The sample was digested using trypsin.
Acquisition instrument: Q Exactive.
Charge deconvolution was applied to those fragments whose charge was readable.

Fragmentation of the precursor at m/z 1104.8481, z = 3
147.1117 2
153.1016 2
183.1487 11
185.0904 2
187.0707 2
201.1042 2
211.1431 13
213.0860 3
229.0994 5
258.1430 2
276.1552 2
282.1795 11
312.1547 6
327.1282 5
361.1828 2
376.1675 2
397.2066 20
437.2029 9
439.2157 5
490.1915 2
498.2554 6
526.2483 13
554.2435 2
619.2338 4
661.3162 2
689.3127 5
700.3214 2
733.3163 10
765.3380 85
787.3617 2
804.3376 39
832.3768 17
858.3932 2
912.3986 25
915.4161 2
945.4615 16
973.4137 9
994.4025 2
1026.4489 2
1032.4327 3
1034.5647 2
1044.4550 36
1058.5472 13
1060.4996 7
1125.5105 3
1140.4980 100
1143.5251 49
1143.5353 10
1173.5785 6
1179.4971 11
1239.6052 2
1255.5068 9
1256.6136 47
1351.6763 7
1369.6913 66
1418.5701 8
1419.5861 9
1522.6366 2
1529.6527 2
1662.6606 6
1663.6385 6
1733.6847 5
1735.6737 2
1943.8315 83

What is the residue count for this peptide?
Residues: 30.

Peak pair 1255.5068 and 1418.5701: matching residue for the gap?
Spacing 163.0633 -> tyrosine (Y), residue mass 163.0633.

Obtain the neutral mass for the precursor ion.
Applying (m/z − 1.00728) × 3 yields 3311.522 Da.

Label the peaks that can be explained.
  147.1117 y1 +K
  276.1552 y2 +E
  439.2157 y3 +Y
  554.2435 y4 +D
  765.3380 y6 +PN
  912.3986 y7 +F
  1140.4980 y9 +PM
  1255.5068 y10 +D
  1418.5701 y11 +Y
  1662.6606 y13 +DE
  1733.6847 y14 +A
  1943.8315 y16 +PL
  213.0860 b2 +DP
  312.1547 b3 +V
  700.3214 b7
  787.3617 b8 +S
  858.3932 b9 +A
  915.4161 b10 +G
  1044.4550 b11 +E
  1143.5353 b12 +V
  1256.6136 b13 +L
  1369.6913 b14 +I
  258.1430 y2-H2O
  1026.4489 b11-H2O
  1125.5105 b12-H2O
  1351.6763 b14-H2O
  185.0904 a2
  183.1487 int(IP-CO)
  187.0707 int(GE)
  201.1042 int(PM-CO)
  211.1431 int(IP)
  229.0994 int(PM)
  282.1795 int(PLA)
  327.1282 int(PND)
  376.1675 int(PMF)
  397.2066 int(PLAD)
  490.1915 int(PNDY)
  526.2483 int(PLADE)
  619.2338 int(PNDYE)
  689.3127 int(PLADEY)

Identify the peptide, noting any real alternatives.
DPVPSGFSAGEVLIPLADEYDPMFPNDYEK
ID confidence: 99%
Other candidates: none found

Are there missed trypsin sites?
None were missed.

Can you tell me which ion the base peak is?
m/z 1140.4980 is assigned as y9, that is, the last 9 residues (PMFPNDYEK), charge 1+.

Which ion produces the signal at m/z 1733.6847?
m/z 1733.6847 = y14; the last 14 residues (ADEYDPMFPNDYEK), charge 1+.

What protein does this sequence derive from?
Splicing factor 45 (RBM17, Q96I25), residues 81 to 110.